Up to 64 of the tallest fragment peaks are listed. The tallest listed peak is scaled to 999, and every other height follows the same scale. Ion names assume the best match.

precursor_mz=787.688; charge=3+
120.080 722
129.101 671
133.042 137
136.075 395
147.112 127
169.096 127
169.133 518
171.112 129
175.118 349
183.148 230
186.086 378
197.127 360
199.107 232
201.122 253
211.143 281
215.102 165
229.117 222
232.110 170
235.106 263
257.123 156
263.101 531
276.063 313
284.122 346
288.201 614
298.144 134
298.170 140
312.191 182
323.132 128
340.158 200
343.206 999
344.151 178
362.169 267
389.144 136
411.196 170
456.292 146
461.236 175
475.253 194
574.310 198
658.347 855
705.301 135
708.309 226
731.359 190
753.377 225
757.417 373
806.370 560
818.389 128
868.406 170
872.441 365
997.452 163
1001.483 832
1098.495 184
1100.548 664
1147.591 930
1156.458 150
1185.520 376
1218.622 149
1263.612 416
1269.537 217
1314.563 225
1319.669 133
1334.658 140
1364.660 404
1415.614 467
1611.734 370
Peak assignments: 343.206: y3, 120.080: immonium F, 806.370: y14(2+), 263.101: b2, 1415.614: y12, 1185.520: y10, 1611.734: y14, 175.118: y1, 235.106: a2, 708.309: y12(2+), 753.377: y6, 1314.563: y11, 1098.495: y9, 868.406: y7, 997.452: y8, 456.292: y4, 133.042: immonium C(cam), 389.144: internal IDC(cam)
Shortlist:
* FDIDC(cam)VPVTESTEDC(cam)HIPAR (confidence 99%)
Monoisotopic mass: 2360.0413 Da
Bond coverage: 12 of 19
Measured neutral mass: 2360.042 Da
Stretches of unproven order: F1-D2, I3-V6, P7-V8, C15-H16, P18-A19
Likely also present: LPTYVEDVPASDLR, 2+, precursor 787.91. Ions: 211.143: b2, 288.201: y2, 312.191: b3, 475.253: b4, 658.347: y6, 757.417: y7, 818.389: b7, 872.441: y8, 1001.483: y9, 1100.548: y10, 1263.612: y11, 1364.660: y12

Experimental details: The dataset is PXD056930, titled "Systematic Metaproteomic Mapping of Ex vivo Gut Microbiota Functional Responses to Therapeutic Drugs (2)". Conditions of this sample: organism: human gut metagenome; material: feces (ex vivo cultured gut microbiota). Enzyme: trypsin. Fragmentation: HCD; instrument: Orbitrap Exploris 480.